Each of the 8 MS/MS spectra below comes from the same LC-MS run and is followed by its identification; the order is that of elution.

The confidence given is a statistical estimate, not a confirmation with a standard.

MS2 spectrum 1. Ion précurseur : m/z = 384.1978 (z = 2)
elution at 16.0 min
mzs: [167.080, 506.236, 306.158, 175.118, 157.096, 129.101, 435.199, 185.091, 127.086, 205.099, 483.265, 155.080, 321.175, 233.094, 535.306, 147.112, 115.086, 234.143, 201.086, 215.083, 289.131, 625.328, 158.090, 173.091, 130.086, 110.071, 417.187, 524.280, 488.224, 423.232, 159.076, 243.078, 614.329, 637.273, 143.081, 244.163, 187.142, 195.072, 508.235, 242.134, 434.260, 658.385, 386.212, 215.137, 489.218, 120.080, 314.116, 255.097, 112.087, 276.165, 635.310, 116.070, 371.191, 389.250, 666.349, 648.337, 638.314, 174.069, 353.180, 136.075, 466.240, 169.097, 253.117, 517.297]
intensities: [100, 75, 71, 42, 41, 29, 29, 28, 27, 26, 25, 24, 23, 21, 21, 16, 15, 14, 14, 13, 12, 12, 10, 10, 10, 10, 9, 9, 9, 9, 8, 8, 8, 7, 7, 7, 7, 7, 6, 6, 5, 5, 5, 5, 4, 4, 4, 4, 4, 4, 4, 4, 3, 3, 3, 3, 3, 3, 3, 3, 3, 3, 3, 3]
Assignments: y1 147.112, y2 234.143, y3 321.175, y4 434.260, y5 535.306, y6 666.349, b2 233.094, y1-H2O 129.101, y1-NH3 130.086, y5-H2O 517.297, y6-H2O 648.337, b2-H2O 215.083, a2 205.099
Best candidate: TMTISSK
Certainty: 0.90
Other possibilities: -

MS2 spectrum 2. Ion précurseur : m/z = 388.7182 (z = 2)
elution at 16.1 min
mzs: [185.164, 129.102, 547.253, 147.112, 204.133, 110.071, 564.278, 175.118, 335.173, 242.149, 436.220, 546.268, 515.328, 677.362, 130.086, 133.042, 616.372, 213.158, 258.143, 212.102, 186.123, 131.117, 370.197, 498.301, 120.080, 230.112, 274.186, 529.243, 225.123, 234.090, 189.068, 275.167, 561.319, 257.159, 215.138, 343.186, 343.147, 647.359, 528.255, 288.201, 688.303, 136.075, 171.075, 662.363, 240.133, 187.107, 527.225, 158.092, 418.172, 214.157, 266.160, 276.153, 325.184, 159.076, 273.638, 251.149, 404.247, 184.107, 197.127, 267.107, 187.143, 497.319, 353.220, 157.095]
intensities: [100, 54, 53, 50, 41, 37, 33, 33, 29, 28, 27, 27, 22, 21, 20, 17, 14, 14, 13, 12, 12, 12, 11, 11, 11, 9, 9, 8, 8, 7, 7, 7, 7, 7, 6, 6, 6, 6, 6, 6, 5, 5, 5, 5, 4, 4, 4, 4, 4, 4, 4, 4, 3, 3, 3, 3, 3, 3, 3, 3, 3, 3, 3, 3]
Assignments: y1 147.112, y2 204.133, y3 335.173, y4 436.220, y5 564.278, y6 677.362, b2 213.158, y1-H2O 129.102, y1-NH3 130.086, y2-H2O 186.123, y2-NH3 187.107, y5-H2O 546.268, y5-NH3 547.253, y5-H2O(2+) 273.638, a2 185.164, int MG 189.068, int QT-H2O 212.102, int QT 230.112, int IQ 242.149, int QTMG 418.172
Best candidate: VIQTMGK
Certainty: 0.99
Other possibilities: -

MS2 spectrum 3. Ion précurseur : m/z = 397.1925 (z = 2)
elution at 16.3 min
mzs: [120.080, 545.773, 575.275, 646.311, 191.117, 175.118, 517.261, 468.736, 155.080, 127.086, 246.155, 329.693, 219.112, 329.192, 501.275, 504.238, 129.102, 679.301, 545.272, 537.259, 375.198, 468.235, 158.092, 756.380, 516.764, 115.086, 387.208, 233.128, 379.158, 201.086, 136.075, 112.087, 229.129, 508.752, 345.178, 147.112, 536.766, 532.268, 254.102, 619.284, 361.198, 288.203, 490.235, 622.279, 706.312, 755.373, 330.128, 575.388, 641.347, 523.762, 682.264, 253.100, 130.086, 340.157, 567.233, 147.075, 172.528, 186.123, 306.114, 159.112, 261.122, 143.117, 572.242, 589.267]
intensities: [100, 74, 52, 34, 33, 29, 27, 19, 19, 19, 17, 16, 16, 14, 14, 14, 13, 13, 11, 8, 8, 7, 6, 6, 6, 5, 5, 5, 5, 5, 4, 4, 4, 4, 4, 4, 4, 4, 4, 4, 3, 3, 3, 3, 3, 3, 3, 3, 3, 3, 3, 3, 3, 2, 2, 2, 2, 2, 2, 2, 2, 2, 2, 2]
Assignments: y1 175.118, y2 246.155, y3 375.198, y4 504.238, y5 575.275, y6 646.311, b2 219.112, y1-NH3 158.092, y2-NH3 229.129, a2 191.117, int AE 201.086, int AEE 330.128, R-NH3 immonium 112.087, F immonium 120.080
Best candidate: FAAEEAR
Certainty: 0.99
Other possibilities: -

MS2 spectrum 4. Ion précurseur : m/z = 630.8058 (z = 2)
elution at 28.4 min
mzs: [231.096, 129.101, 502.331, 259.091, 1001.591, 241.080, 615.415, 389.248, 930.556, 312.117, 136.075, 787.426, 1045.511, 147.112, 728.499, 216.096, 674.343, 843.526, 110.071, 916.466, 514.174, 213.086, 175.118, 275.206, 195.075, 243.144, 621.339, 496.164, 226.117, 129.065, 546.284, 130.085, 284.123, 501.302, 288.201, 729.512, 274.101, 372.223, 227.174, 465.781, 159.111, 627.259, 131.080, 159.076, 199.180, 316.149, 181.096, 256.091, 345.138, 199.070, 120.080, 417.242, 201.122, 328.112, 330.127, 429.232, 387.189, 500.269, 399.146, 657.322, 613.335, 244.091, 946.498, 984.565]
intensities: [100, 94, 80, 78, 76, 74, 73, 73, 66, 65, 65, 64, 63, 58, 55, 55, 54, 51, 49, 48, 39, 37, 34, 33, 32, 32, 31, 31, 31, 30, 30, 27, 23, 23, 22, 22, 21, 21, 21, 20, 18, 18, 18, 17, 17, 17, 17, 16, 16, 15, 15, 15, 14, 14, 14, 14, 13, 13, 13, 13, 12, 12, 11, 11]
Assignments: y1 175.118, y2 288.201, y3 417.242, y4 546.284, y5 674.343, y6 787.426, y7 916.466, y8 1045.511, b2 216.096, b3 345.138, y5-NH3 657.322, b2-NH3 199.070, b3-NH3 328.112
Best candidate: TNEELQEELR
Certainty: 0.99
Other possibilities: -

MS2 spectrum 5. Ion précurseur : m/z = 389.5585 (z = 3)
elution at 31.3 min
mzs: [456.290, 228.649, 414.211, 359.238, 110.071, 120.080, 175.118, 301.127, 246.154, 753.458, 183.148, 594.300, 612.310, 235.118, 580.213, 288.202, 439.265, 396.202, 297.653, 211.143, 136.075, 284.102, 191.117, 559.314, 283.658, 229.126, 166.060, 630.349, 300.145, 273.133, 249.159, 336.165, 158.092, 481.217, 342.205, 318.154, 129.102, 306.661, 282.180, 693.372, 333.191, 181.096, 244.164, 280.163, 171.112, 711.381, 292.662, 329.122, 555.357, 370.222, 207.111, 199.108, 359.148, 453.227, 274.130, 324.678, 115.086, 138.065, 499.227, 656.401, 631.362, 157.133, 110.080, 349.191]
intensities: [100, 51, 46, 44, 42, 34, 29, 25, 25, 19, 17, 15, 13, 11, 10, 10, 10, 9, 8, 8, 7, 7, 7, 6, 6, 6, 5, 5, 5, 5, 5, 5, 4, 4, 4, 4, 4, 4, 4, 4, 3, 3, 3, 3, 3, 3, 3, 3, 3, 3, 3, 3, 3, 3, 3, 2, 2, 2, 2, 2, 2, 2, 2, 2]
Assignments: y1 175.118, y2 246.154, y3 359.238, y4 456.290, y4(2+) 228.649, y5 555.357, y6 656.401, y7 753.458, b3 414.211, b5 612.310, b5(2+) 306.661, b6 711.381, y1-NH3 158.092, y2-NH3 229.126, y4-NH3 439.265, b3-H2O 396.202, b5-H2O 594.300, b5-H2O(2+) 297.653, b6-H2O 693.372, a2 249.159, int PT-CO 171.112, int PT-H2O 181.096, int PL-CO 183.148, int PT 199.108, int PL 211.143, int HP 235.118, int YH-CO 273.133, int PLA 282.180, int YH 301.127, int HPT-H2O 318.154, int HPT 336.165, int YHPT 499.227, H immonium 110.071, Y immonium 136.075
Best candidate: LYHPTVPLAR
Certainty: 0.99
Other possibilities: -

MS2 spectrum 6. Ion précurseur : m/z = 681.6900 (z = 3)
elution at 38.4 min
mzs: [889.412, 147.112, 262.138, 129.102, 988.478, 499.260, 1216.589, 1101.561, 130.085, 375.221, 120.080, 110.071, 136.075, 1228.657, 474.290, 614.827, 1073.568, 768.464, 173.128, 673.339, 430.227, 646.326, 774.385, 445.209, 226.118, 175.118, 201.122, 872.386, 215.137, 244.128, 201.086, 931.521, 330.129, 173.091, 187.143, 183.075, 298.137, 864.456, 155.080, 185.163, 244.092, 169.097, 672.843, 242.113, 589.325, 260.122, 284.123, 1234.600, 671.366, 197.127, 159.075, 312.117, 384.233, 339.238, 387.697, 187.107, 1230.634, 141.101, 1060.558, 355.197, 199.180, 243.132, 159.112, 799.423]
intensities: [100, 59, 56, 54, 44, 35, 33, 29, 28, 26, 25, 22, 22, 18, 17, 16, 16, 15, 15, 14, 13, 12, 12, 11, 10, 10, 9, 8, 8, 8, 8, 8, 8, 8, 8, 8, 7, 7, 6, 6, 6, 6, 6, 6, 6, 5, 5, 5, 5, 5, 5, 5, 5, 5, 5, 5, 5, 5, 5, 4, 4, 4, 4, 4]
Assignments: y1 147.112, y4 430.227, y7 768.464, y8 931.521, y9 1060.558, y11 1228.657, y11(2+) 614.827, y12(2+) 671.366, b2 201.086, b3 330.129, y1-H2O 129.102, y1-NH3 130.085, b2-H2O 183.075, b3-H2O 312.117, a2 173.091, int TGT-H2O 242.113, int TGT 260.122, int PGE 284.123, int PAE 298.137, int PLK 339.238, Y immonium 136.075
Best candidate: EAELTGTLPAEYPLKPGEK
Certainty: 0.99
Other possibilities: -
Looks chimeric with: RNLDFQDVLDK [z=2] - y2 262.138, y3 375.221, b3 384.233, y4 474.290, b4 499.260, b5 646.326, b6 774.385, b7 889.412, b8 988.478, b9 1101.561, b10 1216.589

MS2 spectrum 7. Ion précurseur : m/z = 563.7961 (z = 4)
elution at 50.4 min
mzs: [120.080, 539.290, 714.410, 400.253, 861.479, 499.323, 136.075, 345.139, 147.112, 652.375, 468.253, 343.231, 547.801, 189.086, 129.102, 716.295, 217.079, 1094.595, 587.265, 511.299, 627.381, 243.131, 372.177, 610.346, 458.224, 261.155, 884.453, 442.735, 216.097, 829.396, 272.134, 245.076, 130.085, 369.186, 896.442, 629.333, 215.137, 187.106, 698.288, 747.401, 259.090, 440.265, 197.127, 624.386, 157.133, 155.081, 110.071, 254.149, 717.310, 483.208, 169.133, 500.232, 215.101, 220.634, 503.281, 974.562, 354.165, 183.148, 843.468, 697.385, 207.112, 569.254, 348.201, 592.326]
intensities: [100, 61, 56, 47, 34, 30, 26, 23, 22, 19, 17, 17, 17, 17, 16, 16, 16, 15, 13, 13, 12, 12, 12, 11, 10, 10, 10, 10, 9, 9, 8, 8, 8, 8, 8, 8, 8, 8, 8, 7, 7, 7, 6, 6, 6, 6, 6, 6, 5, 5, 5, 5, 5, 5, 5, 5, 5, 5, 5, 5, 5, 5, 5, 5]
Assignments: y1 147.112, y2 261.155, y4 503.281, y6 747.401, y7 884.453, y7(2+) 442.735, y9 1094.595, y9(2+) 547.801, y10(2+) 629.333, b2 272.134, b3 369.186, b4 468.253, b5 539.290, b6 652.375, b8 896.442, y1-H2O 129.102, y1-NH3 130.085, a5 511.299, int PIH 348.201, int PIHMI 592.326, H immonium 110.071, Y immonium 136.075
Best candidate: RDPVALEDVYPIHMILENK
Certainty: 0.99
Other possibilities: -
Looks chimeric with: SEQLEELFSQVGPVK [z=3] - b2 217.079, y3 343.231, b3 345.139, y4 400.253, b4 458.224, y5 499.323, b5 587.265, y6 627.381, y7 714.410, y8 861.479, y9 974.562

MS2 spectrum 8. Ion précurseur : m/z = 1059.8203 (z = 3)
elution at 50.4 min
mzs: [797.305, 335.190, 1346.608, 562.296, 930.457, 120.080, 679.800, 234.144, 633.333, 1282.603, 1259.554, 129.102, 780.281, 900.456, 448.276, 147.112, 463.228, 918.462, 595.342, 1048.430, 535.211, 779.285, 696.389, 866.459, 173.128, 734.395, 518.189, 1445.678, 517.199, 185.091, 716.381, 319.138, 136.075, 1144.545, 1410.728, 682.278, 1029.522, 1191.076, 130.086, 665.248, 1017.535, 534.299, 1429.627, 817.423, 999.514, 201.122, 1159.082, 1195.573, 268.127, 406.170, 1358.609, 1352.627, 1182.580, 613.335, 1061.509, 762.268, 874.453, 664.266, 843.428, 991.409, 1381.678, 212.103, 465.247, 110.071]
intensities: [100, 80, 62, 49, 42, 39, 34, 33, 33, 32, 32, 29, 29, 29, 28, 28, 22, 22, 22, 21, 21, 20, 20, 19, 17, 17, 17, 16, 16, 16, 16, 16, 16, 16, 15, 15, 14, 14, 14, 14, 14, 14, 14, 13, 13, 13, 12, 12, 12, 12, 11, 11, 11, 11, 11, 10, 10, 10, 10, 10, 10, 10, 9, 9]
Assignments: y1 147.112, y2 234.144, y3 335.190, y4 448.276, y5 595.342, y6 696.389, y7 843.428, y8 930.457, y9 1029.522, y10 1144.545, y12 1346.608, y13 1445.678, y23(2+) 1191.076, b3 319.138, b4 406.170, b5 535.211, b6 682.278, b7 797.305, b9 991.409, b10 1048.430, b13 1358.609, b14 1429.627, y1-H2O 129.102, y1-NH3 130.086, y8-CH4SO 866.459, y11-CH4SO 1195.573, y12-CH4SO 1282.603, y13-CH4SO 1381.678, y23-CH4SO(2+) 1159.082, b5-H2O 517.199, b5-NH3 518.189, b6-H2O 664.266, b6-NH3 665.248, b7-NH3 780.281, int TV-CO 173.128, int TV 201.122, int PN 212.103, int PPGPN 463.228, int PPGPNV 562.296, F immonium 120.080
Best candidate: FGNSEFDPPGPNVATTTVSDDVSM[Oxidation]TFITSK
Certainty: 0.99
Other possibilities: -

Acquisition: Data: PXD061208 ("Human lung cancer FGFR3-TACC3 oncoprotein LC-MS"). In terms of species, the sample is from Homo sapiens. The study looks for interaction partners that may mediate oncogenesis driven by the FGFR3-TACC3 fusion in lung cancer. FLAG immunoprecipitates from A549 cells expressing FGFR3 or one of two FGFR3-TACC3 fusion variants (FTS, FTL) were analysed by label-free quantitative proteomics. Recorded for this sample: strain: A549; material: cell lysate immunoprecipitate; extract: anti-FLAG immunoprecipitation. Proteolysis: trypsin. Which instrument and fragmentation? Orbitrap Exploris 480 and HCD.